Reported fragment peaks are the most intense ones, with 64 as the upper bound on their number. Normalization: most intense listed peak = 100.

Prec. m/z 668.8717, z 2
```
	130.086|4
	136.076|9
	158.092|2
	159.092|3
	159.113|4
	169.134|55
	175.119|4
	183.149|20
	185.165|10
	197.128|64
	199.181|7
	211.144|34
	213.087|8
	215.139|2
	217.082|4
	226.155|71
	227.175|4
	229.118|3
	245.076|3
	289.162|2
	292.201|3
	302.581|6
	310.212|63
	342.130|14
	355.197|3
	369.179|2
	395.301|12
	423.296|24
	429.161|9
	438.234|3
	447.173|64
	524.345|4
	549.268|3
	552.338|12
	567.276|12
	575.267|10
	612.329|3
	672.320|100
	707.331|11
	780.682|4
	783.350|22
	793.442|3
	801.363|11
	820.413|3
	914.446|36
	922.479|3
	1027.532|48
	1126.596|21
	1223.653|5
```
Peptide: IPVILEPKPDES
P(correct): 99%
PTMs: none
Formula: C61H101N13O20
Explained intensity: 90%
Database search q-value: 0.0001
Species: Cajanus cajan
Residues whose order the peaks leave open: P9-S12
Peak assignments:
y4 447.173
y5 575.267
y6 672.320
y7 801.363
y8 914.446
y9 1027.532
y10 1126.596
y11 1223.653
y11^2 612.329
b2 211.144
b3 310.212
b4 423.296
y2-H2O 217.082
y4-H2O 429.161
y7-H2O 783.350
b3-H2O 292.201
a2 183.149
a4 395.301
internal-PV-CO 169.134
internal-PV 197.128
internal-IL-CO 199.181
internal-PD 213.087
internal-PK 226.155
internal-IL 227.175
internal-DE 245.076
internal-PDE 342.130
internal-EPK 355.197
internal-PKPD 438.234
internal-PVILE 552.338
internal-PKPDE 567.276

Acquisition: Sample from Cajanus cajan. Experimental condition: material: leaf. Protein digestion was performed with trypsin. Data were collected on Q Exactive HF.